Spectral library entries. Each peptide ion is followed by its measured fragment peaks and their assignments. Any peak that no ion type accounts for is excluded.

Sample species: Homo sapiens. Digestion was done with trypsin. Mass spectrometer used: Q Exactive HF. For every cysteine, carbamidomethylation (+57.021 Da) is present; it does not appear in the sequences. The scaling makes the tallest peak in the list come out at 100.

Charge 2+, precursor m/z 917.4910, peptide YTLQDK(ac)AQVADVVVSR
126.092  25 [immonium K(ac)-NH3]
237.122  29 [a2]
247.107  26 [b2-H2O]
265.116  31 [b2]
360.191  31 [b3-H2O]
361.218  40 [y3]
559.356  56 [y5]
674.391  29 [y6]
745.424  46 [y7]
844.494  73 [y8]
972.536  39 [y9]
1043.582  100 [y10]
1328.712  58 [y12]
Confidence: 99%

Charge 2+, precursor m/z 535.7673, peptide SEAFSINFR
86.097  9 [immonium L/I]
102.055  4 [immonium E]
120.081  28 [immonium F]
173.129  3 [internal SI-CO]
175.118  15 [y1]
189.087  78 [a2]
191.118  18 [internal AF-CO]
201.124  3 [internal SI]
217.082  100 [b2]
219.113  5 [internal AF]
262.118  3 [internal NF]
270.107  6 [b3-H2O]
288.118  29 [b3]
305.162  5 [y2-NH3]
306.146  4 [internal AFS]
322.186  4 [y2]
419.205  5 [y3-NH3]
436.228  12 [y3]
549.315  15 [y4]
636.346  72 [y5]
783.411  38 [y6]
854.449  46 [y7]
Confidence: 99%